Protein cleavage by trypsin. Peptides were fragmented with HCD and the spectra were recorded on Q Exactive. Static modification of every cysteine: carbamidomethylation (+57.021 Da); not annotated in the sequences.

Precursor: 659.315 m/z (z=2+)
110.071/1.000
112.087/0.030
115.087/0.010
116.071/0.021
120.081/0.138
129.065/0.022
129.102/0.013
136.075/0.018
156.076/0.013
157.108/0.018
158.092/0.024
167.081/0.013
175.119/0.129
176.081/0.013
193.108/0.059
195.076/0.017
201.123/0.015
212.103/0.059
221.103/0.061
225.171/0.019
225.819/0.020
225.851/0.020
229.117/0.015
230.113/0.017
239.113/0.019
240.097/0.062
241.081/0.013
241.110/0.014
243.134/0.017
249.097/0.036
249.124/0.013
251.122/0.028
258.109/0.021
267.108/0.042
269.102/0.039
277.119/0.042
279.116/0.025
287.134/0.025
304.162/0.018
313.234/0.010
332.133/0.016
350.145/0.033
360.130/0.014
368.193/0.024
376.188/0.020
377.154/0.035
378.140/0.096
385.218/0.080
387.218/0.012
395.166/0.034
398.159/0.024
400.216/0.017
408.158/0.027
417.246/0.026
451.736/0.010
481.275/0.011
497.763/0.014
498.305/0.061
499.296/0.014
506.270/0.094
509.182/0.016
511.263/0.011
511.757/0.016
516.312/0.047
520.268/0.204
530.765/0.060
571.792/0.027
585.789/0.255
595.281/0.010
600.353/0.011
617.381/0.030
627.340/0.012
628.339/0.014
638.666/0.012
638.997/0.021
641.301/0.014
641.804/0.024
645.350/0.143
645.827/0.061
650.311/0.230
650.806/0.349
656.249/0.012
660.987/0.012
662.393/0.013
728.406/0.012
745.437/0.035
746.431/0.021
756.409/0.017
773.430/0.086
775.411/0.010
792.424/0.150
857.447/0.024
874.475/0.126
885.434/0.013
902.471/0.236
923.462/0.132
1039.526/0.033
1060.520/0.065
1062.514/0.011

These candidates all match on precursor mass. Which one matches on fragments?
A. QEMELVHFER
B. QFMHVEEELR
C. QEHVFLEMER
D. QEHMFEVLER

Best fit: D
Tally of matched b and y ions: 6 for A, 3 for B, 9 for C and 12 for D.

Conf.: 99%
Ions assigned:
m/z 110.071: imm. H
m/z 112.087: imm. R-NH3
m/z 120.081: imm. F
m/z 157.108: y1-H2O
m/z 158.092: y1-NH3
m/z 175.119: y1
m/z 201.123: EV-CO internal
m/z 229.117: EV internal
m/z 230.113: a2
m/z 239.113: EH-CO internal
m/z 240.097: b2-H2O
m/z 241.081: b2-NH3
m/z 243.134: LE internal
m/z 249.097: EH-H2O internal
m/z 249.124: FE-CO internal
m/z 251.122: MF-CO internal
m/z 258.109: b2
m/z 267.108: EH internal
m/z 277.119: FE internal
m/z 279.116: MF internal
m/z 287.134: y2-NH3
m/z 304.162: y2
m/z 376.188: FEV internal
m/z 377.154: b3-H2O
m/z 378.140: b3-NH3
m/z 395.166: b3
m/z 400.216: y3-NH3
m/z 408.158: MFE internal
m/z 417.246: y3
m/z 498.305: y4-H2O
m/z 509.182: b4-NH3
m/z 516.312: y4
m/z 530.765: y8 2+
m/z 595.281: y9 2+
m/z 627.340: y5-H2O
m/z 645.350: y5
m/z 650.311: precursor-H2O 2+
m/z 650.806: precursor-NH3 2+
m/z 656.249: b5-NH3
m/z 792.424: y6
m/z 923.462: y7
m/z 1060.520: y8